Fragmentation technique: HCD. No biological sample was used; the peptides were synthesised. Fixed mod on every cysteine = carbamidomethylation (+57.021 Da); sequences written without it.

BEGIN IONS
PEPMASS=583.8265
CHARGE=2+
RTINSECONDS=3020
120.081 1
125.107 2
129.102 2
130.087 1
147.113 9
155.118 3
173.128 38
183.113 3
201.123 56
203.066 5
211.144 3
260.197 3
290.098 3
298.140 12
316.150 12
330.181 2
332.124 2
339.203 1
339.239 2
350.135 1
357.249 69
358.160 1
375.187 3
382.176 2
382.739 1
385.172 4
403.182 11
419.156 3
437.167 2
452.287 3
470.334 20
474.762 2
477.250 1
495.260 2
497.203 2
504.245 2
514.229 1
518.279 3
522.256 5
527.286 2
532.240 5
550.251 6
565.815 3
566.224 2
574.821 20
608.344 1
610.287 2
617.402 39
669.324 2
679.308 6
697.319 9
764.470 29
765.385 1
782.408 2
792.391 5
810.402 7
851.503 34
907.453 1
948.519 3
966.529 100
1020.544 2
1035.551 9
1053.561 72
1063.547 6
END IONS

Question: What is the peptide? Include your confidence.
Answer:
1) LSDSFFLPLK, very high, 99%

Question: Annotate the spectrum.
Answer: 120.081 [imm F]; 129.102 [y1-18]; 130.087 [y1-17]; 147.113 [y1]; 173.128 [a2]; 183.113 [b2-18]; 201.123 [b2]; 203.066 [int SD]; 211.144 [int LP]; 260.197 [y2]; 290.098 [int SDS]; 298.140 [b3-18]; 316.150 [b3]; 332.124 [int DSF-18]; 339.239 [y3-18]; 350.135 [int DSF]; 357.249 [y3]; 375.187 [a4]; 382.176 [int SFF]; 382.739 [y6^2+]; 385.172 [b4-18]; 403.182 [b4]; 437.167 [int SDSF]; 470.334 [y4]; 474.762 [y8-18^2+]; 495.260 [int SFFL]; 497.203 [int DSFF]; 518.279 [y9-18^2+]; 522.256 [a5]; 527.286 [y9^2+]; 532.240 [b5-18]; 550.251 [b5]; 574.821 [prec-18^2+]; 617.402 [y5]; 669.324 [a6]; 679.308 [b6-18]; 697.319 [b6]; 764.470 [y6]; 782.408 [a7]; 792.391 [b7-18]; 810.402 [b7]; 851.503 [y7]; 907.453 [b8]; 948.519 [y8-18]; 966.529 [y8]; 1020.544 [b9]; 1035.551 [y9-18]; 1053.561 [y9]